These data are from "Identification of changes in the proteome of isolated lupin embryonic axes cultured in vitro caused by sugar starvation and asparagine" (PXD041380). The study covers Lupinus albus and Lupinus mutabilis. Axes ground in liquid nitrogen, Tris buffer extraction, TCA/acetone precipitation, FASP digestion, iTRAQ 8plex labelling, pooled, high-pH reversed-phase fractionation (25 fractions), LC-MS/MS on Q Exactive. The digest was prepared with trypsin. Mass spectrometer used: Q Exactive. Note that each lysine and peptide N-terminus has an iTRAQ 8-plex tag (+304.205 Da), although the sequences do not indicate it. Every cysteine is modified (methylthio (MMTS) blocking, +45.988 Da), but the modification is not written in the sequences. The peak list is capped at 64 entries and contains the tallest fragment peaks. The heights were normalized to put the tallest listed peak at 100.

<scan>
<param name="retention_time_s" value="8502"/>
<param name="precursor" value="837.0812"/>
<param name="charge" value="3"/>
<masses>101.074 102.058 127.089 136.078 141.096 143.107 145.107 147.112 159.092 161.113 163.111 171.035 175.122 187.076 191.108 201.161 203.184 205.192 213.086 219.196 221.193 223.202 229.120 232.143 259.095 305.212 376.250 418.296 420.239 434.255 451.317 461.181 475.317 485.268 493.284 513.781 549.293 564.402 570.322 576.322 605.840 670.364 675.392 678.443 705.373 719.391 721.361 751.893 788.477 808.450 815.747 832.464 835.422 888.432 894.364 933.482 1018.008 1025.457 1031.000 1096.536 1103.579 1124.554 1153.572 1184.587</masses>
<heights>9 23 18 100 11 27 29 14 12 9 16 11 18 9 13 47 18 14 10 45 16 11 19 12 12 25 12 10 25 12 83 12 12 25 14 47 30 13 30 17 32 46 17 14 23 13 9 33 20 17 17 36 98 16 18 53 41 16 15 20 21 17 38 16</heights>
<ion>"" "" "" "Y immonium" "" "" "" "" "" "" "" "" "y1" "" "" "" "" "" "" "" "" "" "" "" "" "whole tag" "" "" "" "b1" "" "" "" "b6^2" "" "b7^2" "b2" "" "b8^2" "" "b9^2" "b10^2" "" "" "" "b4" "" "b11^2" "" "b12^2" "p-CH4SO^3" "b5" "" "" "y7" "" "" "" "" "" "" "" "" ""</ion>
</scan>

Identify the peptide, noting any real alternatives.
1) EN[Deamidated]GLIHGLAEYIAQEEM[Oxidation]DR (prob. 99%)

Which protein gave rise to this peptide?
Putative dipeptidyl-peptidase IV transcription factor WD40-like family (Lalb_Chr08g0240261, A0A6A4Q5P3, Lupinus albus), residues 204 to 222; it is shared, with other genes numbering 1.